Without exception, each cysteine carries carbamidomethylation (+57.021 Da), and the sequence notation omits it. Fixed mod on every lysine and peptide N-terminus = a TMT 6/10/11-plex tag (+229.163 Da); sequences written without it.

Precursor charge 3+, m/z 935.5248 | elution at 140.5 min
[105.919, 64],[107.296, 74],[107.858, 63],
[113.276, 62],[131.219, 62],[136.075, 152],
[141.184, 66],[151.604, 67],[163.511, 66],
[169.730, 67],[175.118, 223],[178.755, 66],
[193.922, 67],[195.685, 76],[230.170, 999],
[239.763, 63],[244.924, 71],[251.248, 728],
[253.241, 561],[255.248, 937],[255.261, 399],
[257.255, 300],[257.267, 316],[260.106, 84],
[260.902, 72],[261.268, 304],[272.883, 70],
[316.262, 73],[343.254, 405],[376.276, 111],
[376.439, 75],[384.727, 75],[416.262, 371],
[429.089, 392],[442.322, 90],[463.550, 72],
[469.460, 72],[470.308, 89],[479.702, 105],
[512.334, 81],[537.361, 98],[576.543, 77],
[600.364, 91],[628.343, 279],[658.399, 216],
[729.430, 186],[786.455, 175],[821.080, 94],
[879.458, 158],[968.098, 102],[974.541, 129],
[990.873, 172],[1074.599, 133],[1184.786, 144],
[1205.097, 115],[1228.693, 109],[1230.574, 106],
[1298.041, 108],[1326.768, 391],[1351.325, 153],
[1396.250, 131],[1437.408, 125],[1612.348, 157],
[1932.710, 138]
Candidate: LVSEAGSTVEYLGANKVPDLQR
Probability correct: 0.90
PTMs: only the fixed ones
Chemical formula: C118[13C]8H208N30[15N]2O39
Bond coverage: 10 of 21
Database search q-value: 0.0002
Observed mass: 2803.553 Da
Peak annotations:
[105.919, 64] [?],[107.296, 74] [?],[107.858, 63] [?],
[113.276, 62] [?],[131.219, 62] [?],[136.075, 152] [Y immonium],
[141.184, 66] [?],[151.604, 67] [?],[163.511, 66] [?],
[169.730, 67] [?],[175.118, 223] [y1],[178.755, 66] [?],
[193.922, 67] [?],[195.685, 76] [?],[230.170, 999] [intact tag],
[239.763, 63] [?],[244.924, 71] [?],[251.248, 728] [?],
[253.241, 561] [?],[255.248, 937] [?],[255.261, 399] [?],
[257.255, 300] [?],[257.267, 316] [?],[260.106, 84] [?],
[260.902, 72] [?],[261.268, 304] [?],[272.883, 70] [?],
[316.262, 73] [?],[343.254, 405] [b1],[376.276, 111] [?],
[376.439, 75] [?],[384.727, 75] [?],[416.262, 371] [y3],
[429.089, 392] [?],[442.322, 90] [b2],[463.550, 72] [?],
[469.460, 72] [?],[470.308, 89] [?],[479.702, 105] [?],
[512.334, 81] [?],[537.361, 98] [?],[576.543, 77] [?],
[600.364, 91] [internal GANK],[628.343, 279] [y5],[658.399, 216] [b4],
[729.430, 186] [b5],[786.455, 175] [b6],[821.080, 94] [?],
[879.458, 158] [?],[968.098, 102] [?],[974.541, 129] [b8],
[990.873, 172] [?],[1074.599, 133] [?],[1184.786, 144] [?],
[1205.097, 115] [?],[1228.693, 109] [?],[1230.574, 106] [?],
[1298.041, 108] [?],[1326.768, 391] [y10],[1351.325, 153] [?],
[1396.250, 131] [?],[1437.408, 125] [?],[1612.348, 157] [?],
[1932.710, 138] [?]

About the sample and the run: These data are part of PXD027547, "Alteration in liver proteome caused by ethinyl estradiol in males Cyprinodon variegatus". Organism(s): Cyprinodon variegatus. Sample details: run type: fraction series; material: liver; sex: male; TMT mix: 5 ethinyl estradiol 100 ng/L pools and 5 solvent control (DMSO) pools; time: 7 days exposure. Proteins were proteolysed with trypsin. These spectra were measured on LTQ Orbitrap Elite.